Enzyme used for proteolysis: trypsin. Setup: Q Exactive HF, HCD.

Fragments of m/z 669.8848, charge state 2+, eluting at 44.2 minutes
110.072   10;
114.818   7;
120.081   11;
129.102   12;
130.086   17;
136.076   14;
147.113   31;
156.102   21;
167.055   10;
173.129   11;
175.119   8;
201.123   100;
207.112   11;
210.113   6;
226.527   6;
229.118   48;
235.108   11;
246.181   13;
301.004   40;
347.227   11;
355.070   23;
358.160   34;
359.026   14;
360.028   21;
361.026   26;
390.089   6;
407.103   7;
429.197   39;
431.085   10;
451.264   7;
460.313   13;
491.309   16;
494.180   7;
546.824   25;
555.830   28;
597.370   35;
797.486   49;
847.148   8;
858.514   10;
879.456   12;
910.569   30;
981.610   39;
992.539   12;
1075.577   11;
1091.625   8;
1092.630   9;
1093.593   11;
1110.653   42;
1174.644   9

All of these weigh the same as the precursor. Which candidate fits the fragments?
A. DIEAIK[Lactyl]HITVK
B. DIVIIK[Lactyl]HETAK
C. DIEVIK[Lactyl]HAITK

Candidate A: DIEAIK[Lactyl]HITVK.

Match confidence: fairly confident
Interpreted peaks:
110.072 → H immonium
129.102 → y1-18
130.086 → y1-17
147.113 → y1
201.123 → a2
229.118 → b2
246.181 → y2
347.227 → y3
358.160 → b3
429.197 → b4
451.264 → int IK[Lactyl]H
460.313 → y4
491.309 → y8(2+)
546.824 → y9-18(2+)
555.830 → y9(2+)
597.370 → y5
797.486 → y6
879.456 → b7
910.569 → y7
981.610 → y8
992.539 → b8
1075.577 → b9-18
1092.630 → y9-18
1093.593 → b9
1110.653 → y9
1174.644 → b10-18